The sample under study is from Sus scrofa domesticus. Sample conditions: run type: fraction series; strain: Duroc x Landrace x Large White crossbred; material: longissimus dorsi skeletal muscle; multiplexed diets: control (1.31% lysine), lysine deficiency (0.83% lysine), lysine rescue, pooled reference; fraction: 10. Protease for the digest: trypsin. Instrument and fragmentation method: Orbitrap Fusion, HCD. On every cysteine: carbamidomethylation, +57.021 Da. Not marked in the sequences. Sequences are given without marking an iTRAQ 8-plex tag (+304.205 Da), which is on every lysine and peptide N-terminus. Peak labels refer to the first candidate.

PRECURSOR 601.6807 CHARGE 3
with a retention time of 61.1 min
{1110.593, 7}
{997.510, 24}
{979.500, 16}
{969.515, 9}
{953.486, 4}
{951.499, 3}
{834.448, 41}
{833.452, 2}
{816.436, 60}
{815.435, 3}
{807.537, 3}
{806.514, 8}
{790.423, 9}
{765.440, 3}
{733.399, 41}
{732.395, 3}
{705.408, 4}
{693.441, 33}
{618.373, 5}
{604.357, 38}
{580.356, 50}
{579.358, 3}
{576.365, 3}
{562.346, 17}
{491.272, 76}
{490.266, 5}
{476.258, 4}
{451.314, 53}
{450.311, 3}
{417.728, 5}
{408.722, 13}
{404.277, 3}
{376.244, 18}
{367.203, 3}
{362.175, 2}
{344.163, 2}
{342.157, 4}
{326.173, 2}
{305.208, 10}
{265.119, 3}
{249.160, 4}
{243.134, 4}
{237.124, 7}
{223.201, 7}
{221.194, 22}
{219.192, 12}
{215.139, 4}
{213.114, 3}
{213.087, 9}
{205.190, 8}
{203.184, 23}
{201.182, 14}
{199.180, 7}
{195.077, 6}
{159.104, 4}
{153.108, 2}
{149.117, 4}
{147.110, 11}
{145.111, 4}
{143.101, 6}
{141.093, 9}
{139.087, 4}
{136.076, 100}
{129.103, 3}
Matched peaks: {"y1": 451.31, "y2": 580.36, "y3": 693.44, "y4": 806.51, "b1": 376.24, "b2": 491.27, "b3": 604.36, "b4": 733.40, "b5": 834.45, "b6": 997.51, "b7": 1110.59, "y2-H2O": 562.35, "b5-H2O": 816.44, "b6-H2O": 979.50, "a3": 576.37, "a4": 705.41, "a6": 969.52, "IE-CO internal": 215.14, "IE internal": 243.13, "immonium Y": 136.08, "cleaved tag": 305.21}
Best candidate: ADIETYLLEK (confident)
Chemical formula: C68[13C]14H135N17[15N]2O25
Calculated monoisotopic mass: 1802.0287 Da
Precursor mass error: -4.7 ppm
Intensity explained: 71%
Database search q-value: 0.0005
Precursor neutral mass: 1802.020 Da
Cleavage: one end was not made by the enzyme
Stretches of unproven order: none